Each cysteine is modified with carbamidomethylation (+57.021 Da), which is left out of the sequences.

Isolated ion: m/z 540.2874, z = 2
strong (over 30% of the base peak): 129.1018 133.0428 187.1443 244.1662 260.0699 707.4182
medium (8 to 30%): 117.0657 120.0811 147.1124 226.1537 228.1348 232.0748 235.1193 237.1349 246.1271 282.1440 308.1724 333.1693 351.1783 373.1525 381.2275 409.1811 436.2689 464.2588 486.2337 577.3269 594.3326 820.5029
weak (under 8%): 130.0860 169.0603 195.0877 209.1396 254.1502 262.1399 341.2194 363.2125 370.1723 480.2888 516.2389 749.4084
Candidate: [+42.0106]-GCILNVHPK [firm]
Modifications: acetylation on the N-terminus; Theoretical neutral mass: 1078.5594 Da; Precursor error: +0.8 ppm; Measured neutral mass: 1078.560 Da; Order not shown by the fragments: G1-C2
Interpreted peaks:
y1-H2O: 129.1018
y1-NH3: 130.0860
immonium C(cam): 133.0428
y1: 147.1124
int VH-CO: 209.1396
y2-H2O: 226.1537
int LN: 228.1348
a2: 232.0748
int HP: 235.1193
int VH: 237.1349
y2: 244.1662
b2: 260.0699
int ILN: 341.2194
int NVH: 351.1783
y3-H2O: 363.2125
b3: 373.1525
y3: 381.2275
int LNVH: 464.2588
y4: 480.2888
b4: 486.2337
y5: 594.3326
y6: 707.4182
y7: 820.5029

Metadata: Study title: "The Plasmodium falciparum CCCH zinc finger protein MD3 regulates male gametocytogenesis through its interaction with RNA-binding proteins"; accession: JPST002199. Experimental condition: organism: Plasmodium falciparum. Digestion protease: trypsin. Dissociation method: HCD.